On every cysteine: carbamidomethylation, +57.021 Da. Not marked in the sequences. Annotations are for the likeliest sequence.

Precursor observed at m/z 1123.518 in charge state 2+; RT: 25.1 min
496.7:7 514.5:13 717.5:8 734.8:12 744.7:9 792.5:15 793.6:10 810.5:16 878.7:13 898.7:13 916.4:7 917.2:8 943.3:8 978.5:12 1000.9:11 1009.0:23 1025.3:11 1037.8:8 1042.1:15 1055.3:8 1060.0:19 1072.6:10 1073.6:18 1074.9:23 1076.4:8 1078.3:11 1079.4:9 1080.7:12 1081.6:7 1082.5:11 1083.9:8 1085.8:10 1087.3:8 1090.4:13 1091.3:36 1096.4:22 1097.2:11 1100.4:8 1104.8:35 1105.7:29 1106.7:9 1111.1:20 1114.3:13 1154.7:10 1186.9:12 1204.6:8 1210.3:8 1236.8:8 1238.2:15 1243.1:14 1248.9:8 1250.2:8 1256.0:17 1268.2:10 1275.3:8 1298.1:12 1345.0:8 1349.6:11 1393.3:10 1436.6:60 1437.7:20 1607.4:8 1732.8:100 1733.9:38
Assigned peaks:
y8+: 878.7
y13+: 1436.6
y16+: 1732.8
y17++: 916.4
y19++: 1009.0
b5+: 514.5
b8+: 810.5
b10+: 978.5
b8-H2O+: 792.5
b8-H2O+ isotope: 793.6
y13+ isotope: 1437.7
y16+ isotope: 1733.9
Likeliest peptide: TQQGVPAQPADFQAEAESDTR (0.90)
Modifications: none; Chemical formula: C93H144N28O37; Calculated monoisotopic mass: 2245.0247 Da; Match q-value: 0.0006; Protein match: Receptor-type tyrosine-protein phosphatase F (PTPRF, F7DNP8); Residues: 507-527; Residues the ladder does not order: T1-Q2, Q3-G4, P6-Q8, P9-A10, D11-Q13, A14-R21

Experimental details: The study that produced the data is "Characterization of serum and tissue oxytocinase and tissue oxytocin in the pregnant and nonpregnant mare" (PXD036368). The sample derives from Equus caballus. Protease for the digest: trypsin. Acquisition was done on Orbitrap Fusion. Low-resolution MS/MS; allow 0.5 m/z on fragment masses.